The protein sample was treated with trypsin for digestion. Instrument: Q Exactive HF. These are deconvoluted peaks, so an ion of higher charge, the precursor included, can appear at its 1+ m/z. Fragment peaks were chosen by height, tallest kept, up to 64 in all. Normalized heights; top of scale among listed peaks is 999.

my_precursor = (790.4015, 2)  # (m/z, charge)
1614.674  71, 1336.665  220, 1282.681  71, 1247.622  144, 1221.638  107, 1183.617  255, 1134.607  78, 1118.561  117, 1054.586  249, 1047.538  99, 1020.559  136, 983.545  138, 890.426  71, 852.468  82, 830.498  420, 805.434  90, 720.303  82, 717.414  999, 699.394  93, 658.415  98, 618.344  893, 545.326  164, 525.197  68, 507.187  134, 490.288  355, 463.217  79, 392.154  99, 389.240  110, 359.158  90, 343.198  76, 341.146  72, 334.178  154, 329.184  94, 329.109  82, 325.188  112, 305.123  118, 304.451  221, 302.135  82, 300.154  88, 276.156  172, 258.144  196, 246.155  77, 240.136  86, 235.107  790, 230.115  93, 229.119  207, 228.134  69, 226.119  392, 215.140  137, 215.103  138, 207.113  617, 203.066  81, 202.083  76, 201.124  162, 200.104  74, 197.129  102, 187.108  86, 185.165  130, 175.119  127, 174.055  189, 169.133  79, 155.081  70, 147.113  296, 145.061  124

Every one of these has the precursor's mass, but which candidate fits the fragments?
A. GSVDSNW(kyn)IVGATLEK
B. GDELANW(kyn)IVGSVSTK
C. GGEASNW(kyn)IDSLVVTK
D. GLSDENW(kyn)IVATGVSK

Answer: A
Matched b and y ions: 13 for A, 1 for B, 1 for C and 2 for D.

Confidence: 90%
Peak labels:
m/z 717.414: y7
m/z 618.344: y6
m/z 830.498: y8
m/z 226.119: b3-H2O
m/z 490.288: y4
m/z 147.113: y1
m/z 1336.665: y12
m/z 258.144: y2-H2O
m/z 276.156: y2
m/z 215.103: VD internal
m/z 215.140: TL internal
m/z 1020.559: y9
m/z 507.187: DSNW(kyn) internal
m/z 145.061: b2
m/z 305.123: NW(kyn) internal
m/z 389.240: y3
m/z 1221.638: y11
m/z 197.129: TL-H2O internal
m/z 392.154: SNW(kyn) internal
m/z 329.184: VGAT internal
m/z 699.394: y7-H2O
m/z 230.115: GAT internal
m/z 359.158: b4
m/z 187.108: SV internal
m/z 302.135: SVD internal
m/z 203.066: DS internal
m/z 1134.607: y10
m/z 202.083: SN internal
m/z 343.198: GATL internal
m/z 341.146: b4-H2O
m/z 228.134: VGA internal